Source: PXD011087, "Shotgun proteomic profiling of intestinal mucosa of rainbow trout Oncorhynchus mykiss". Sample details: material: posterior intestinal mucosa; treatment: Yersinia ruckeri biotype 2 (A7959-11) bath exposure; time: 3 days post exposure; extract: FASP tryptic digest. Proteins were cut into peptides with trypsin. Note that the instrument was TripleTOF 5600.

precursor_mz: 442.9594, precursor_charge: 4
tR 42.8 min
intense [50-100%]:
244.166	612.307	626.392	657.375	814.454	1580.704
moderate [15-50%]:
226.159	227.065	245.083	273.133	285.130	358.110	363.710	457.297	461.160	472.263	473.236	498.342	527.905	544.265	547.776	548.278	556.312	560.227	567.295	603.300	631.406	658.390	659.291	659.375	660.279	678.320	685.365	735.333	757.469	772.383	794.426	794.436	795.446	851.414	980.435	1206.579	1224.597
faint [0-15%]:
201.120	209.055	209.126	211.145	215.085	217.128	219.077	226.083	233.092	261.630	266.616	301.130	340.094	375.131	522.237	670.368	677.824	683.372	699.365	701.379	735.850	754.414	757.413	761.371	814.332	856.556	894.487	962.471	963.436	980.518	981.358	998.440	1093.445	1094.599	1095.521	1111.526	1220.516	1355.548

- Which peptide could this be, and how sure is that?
  * GIEDMENWHGKPMPK - near certain

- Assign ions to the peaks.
  244.166,y2
375.131,MEN internal
472.263,y4
547.776,y9²⁺
603.300,y10-H2O²⁺
612.307,y10²⁺
657.375,y6
677.824,y11²⁺
735.333,y12²⁺
794.436,y7
980.518,y8
1206.579,y10-NH3
1580.704,y13-H2O